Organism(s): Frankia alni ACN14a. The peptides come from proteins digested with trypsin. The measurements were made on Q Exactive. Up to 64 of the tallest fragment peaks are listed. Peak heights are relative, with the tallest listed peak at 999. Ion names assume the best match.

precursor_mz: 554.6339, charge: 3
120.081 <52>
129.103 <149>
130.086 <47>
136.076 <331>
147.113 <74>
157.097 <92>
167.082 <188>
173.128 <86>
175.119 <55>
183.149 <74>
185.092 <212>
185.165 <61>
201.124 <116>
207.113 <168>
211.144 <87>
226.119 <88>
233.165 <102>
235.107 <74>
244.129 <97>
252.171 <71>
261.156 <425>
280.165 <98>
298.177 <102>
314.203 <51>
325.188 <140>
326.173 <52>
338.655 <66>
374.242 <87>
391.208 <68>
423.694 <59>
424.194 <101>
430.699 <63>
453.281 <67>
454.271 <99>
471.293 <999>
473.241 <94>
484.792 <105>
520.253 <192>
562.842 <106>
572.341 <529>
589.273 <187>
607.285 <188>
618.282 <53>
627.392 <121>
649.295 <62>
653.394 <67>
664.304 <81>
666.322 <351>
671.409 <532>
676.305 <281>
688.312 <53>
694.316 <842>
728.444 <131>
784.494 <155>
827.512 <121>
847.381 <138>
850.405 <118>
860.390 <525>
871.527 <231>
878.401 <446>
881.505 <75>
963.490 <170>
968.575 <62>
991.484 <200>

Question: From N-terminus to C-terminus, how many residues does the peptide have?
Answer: Residues: 15.

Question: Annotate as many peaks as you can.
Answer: 147.113 -> y1+ +K; 261.156 -> y2+ +N; 374.242 -> y3+ +L; 471.293 -> y4+ +P; 572.341 -> y5+ +T; 671.409 -> y6+ +V; 784.494 -> y7+ +I; 871.527 -> y8+ +S; 968.575 -> y9+ +P; 484.792 -> y9++; 391.208 -> b3+ +RYA; 520.253 -> b4+ +E; 607.285 -> b5+ +S; 694.316 -> b6+ +S; 878.401 -> b8+ +PS; 991.484 -> b9+ +I; 129.103 -> y1-H2O+; 130.086 -> y1-NH3+; 244.129 -> y2-NH3+; 453.281 -> y4-H2O+; 454.271 -> y4-NH3+; 653.394 -> y6-H2O+; 589.273 -> b5-H2O+; 676.305 -> b6-H2O+; 338.655 -> b6-H2O++; 860.390 -> b8-H2O+; 430.699 -> b8-H2O++; 666.322 -> a6+; 850.405 -> a8+; 963.490 -> a9+; 157.097 -> int SP-CO; 167.082 -> int SP-H2O; 173.128 -> int SI-CO; 183.149 -> int PL-CO; 185.092 -> int SP; 201.124 -> int SI; 207.113 -> int YA-CO; 211.144 -> int PL; 235.107 -> int YA; 280.165 -> int PSI-H2O; 298.177 -> int PSI; 325.188 -> int PLN; 136.076 -> Imm-Y

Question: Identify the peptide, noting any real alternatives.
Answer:
#1 RYAESSPSIVTPLNK, 99%